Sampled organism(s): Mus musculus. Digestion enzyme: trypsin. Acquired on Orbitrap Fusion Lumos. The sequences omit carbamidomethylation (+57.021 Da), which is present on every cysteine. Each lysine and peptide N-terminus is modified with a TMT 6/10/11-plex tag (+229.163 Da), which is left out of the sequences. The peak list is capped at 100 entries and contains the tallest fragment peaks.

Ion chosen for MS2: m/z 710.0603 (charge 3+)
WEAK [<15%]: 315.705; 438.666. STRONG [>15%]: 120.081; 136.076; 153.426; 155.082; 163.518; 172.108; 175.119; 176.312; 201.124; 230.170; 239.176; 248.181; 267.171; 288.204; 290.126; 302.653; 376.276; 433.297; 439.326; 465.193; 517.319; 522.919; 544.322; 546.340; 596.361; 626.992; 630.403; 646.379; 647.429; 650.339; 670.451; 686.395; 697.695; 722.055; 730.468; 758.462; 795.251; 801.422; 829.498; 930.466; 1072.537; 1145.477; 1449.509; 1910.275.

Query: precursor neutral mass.
2127.159 Da; that is (m/z − 1.00728) times 3.

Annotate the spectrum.
175.119 [y1 +R] | 288.204 [y2 +L] | 544.322 [y5 +GQA] | 686.395 [y7 +AA] | 801.422 [y8 +D] | 930.466 [y9 +E] | 1072.537 [y11 +AA] | 650.339 [y13^2 +VQ] | 517.319 [b3 +SSI] | 630.403 [b4 +L] | 758.462 [b5 +Q] | 829.498 [b6 +A] | 730.468 [a5] | 230.170 [tag ion]

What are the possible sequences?
SSILQAVQAAEDAAGQALR (confident, 99%)

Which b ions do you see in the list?
b3, b4, b5 and b6.

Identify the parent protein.
Laminin subunit alpha-5 (Lama5, Q61001), residues 2528 to 2546; the same sequence is also encoded elsewhere (other genes: 1).

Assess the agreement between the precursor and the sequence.
Compared with the calculated m/z (710.0568), the error amounts to +4.9 ppm.

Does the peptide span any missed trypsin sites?
Missed sites: 0.